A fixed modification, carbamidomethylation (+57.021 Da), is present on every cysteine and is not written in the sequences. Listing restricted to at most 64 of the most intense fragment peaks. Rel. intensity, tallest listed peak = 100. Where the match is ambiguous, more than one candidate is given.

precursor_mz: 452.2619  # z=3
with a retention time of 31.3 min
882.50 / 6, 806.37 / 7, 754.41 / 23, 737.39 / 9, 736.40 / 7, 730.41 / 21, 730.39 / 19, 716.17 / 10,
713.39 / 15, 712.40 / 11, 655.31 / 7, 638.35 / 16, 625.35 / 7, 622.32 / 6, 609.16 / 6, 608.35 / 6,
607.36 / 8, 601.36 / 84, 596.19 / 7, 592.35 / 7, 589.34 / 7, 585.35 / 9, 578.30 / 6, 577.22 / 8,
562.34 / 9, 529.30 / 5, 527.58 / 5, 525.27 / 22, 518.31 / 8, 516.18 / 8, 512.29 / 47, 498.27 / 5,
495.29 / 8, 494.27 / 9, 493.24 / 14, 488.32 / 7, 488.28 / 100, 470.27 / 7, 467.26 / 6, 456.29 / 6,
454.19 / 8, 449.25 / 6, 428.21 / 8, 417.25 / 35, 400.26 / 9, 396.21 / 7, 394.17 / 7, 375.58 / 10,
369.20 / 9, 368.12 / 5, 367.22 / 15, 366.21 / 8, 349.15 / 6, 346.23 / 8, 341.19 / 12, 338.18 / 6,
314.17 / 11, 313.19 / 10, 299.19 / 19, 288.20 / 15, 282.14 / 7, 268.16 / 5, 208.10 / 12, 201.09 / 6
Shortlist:
* KTPQGLEIAELR (likely, 70%)
* KTPQGLELAELR (long shot, 30%)
Mass alone cannot separate the I and L versions.
Measured neutral mass: 1353.764 Da
Peak assignments (top candidate): 288.20 = y2; 417.25 = y3; 488.28 = y4; 601.36 = y5; 730.41 = y6; 512.29 = b5; 313.19 = b6++; 754.41 = b7; 470.27 = y4-H2O; 712.40 = y6-H2O; 882.50 = y8-H2O; 494.27 = b5-H2O; 607.36 = b6-H2O; 608.35 = b6-NH3; 736.40 = b7-H2O; 737.39 = b7-NH3; 201.09 = int AE; 428.21 = int QGLE; 525.27 = int PQGLE; 638.35 = int PQGLEI

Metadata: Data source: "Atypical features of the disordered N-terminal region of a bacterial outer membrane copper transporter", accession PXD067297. The sample was prepared from Caulobacter vibrioides NA1000. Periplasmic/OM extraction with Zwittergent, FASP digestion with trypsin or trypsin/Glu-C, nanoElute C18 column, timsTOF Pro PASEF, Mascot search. Sample conditions: strain: NA1000; medium: PYE. Cleaved with trypsin. Mass spectrometer used: timsTOF Pro.